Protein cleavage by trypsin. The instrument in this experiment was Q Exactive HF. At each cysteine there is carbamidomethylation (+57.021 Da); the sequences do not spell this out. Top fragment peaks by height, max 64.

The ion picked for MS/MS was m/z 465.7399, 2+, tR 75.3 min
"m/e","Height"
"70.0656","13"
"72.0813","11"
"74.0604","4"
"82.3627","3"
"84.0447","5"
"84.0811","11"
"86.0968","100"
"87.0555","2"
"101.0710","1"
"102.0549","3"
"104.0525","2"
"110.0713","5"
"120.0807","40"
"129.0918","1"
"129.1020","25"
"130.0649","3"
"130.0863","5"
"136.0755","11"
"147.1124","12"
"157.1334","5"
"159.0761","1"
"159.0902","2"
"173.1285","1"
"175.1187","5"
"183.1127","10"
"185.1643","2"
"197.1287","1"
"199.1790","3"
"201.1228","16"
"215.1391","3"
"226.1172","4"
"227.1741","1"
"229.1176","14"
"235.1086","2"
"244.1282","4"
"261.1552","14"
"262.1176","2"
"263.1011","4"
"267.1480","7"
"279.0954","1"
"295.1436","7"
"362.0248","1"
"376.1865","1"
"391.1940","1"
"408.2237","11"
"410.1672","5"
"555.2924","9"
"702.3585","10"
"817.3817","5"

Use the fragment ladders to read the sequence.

The precursor m/z of 465.7399 at charge 2+ translates to a neutral mass of 929.465 Da.

In the y series, reading runs from the C-terminus and begins at water plus a proton (19.018):
y1 147.1124: +128.0946 = K
y2 261.1552: +114.0428 = N
y3 408.2237: +147.0685 = F
y4 555.2924: +147.0687 = F
y5 702.3585: +147.0661 = F
y6 817.3817: +115.0232 = D
Whole peptide (MH+) minus the last y ion: 113.09 = L/I

b series (read from the N-terminus; start 1.007, a proton):
b2 229.1176: +228.1103 = a gap (could be D + L/I, or E + V, or M + P, in either order)
b3 376.1865: +147.0689 = F

Assigned peptide LDFFFNK, theoretical mass 929.465 Da. Telling L from I takes more than these masses.

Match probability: 0.99
Matched peaks:
imm(K-NH3)	84.0811
imm(L/I)	86.0968
imm(N)	87.0555
imm(F)	120.0807
y_1-H2O	129.1020
y_1-NH3	130.0863
y_1	147.1124
a_2	201.1228
b_2	229.1176
int DF-CO	235.1086
y_2-NH3	244.1282
y_2	261.1552
int FN	262.1176
int DF	263.1011
int FF-CO	267.1480
int FF	295.1436
b_3	376.1865
y_3-NH3	391.1940
y_3	408.2237
int DFF	410.1672
y_4	555.2924
y_5	702.3585
y_6	817.3817